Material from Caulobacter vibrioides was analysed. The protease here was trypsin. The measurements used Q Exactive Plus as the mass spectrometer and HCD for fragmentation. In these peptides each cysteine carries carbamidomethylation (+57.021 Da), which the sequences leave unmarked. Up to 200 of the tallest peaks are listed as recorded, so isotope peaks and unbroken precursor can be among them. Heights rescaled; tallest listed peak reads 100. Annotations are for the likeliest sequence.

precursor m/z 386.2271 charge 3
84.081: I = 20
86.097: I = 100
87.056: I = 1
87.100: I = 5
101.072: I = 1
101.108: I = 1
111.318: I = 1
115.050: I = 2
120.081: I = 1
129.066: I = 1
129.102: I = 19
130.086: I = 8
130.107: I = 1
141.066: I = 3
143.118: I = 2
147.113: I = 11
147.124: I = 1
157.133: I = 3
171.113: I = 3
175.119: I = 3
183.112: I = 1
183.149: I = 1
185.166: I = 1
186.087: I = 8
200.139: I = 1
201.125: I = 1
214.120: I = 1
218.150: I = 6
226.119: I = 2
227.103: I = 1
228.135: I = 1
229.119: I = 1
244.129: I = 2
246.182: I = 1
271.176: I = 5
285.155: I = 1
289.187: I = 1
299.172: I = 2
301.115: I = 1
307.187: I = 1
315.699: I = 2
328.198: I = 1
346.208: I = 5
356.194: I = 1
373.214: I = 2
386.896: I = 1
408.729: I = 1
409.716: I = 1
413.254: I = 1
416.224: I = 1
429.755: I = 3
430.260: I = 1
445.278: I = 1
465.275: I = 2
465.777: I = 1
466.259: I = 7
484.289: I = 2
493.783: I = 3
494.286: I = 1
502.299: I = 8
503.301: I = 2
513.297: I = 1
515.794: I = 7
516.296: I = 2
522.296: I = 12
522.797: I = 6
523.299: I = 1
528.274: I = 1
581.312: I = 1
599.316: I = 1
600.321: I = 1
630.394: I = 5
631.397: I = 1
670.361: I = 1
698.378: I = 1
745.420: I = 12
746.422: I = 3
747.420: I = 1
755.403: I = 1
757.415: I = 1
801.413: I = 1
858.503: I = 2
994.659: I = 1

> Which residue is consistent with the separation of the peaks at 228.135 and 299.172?
gap=71.037; residue=alanine (A); residue mass=71.037

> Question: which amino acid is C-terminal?
Lysine, written K.

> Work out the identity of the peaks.
147.113 y1 +K, 218.150 y2 +A, 289.187 y3 +A, 346.208 y4 +G, 445.278 y5 +V, 502.299 y6 +G, 630.394 y7 +K, 315.699 y7++, 745.420 y8 +D, 373.214 y8++, 858.503 y9 +I, 429.755 y9++, 465.275 y10++ +A, 493.783 y11++ +G, 522.296 y12++ +G, 171.113 b2 +IG, 228.135 b3 +G, 299.172 b4 +A, 129.102 y1-H2O, 130.086 y1-NH3, 201.125 y2-NH3, 271.176 y3-H2O, 328.198 y4-H2O, 307.187 y7-NH3++, 143.118 a2, 200.139 a3, 87.056 internal GG-CO, 101.072 internal GA-CO, 115.050 internal GG, 129.066 internal GA, 186.087 internal GGA, 214.120 internal GVG, 229.119 internal ID, 244.129 internal DK, 285.155 internal GVGA, 84.081 immonium K-NH3, 86.097 immonium L/I, 101.108 immonium K, 87.100 immonium L/I 13C, 130.107 y1-H2O 13C, 430.260 y9++ 13C, 465.777 y10++ 13C, 494.286 y11++ 13C, 503.301 y6 13C, 522.797 y12++ 13C, 523.299 y12++ 13C2, 631.397 y7 13C, 746.422 y8 13C, 747.420 y8 13C2

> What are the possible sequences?
1) IGGAIDKGVGAAK, probability 99%

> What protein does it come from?
UPF0337 protein CC_0938 (CC_0938, Q9A9N8), residues 8 to 20.

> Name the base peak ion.
m/z 86.097 is labelled immonium L/I, which refers to the immonium ion of leucine or isoleucine.

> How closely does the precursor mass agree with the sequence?
Against the calculated m/z of 386.2277, the error is -1.5 ppm.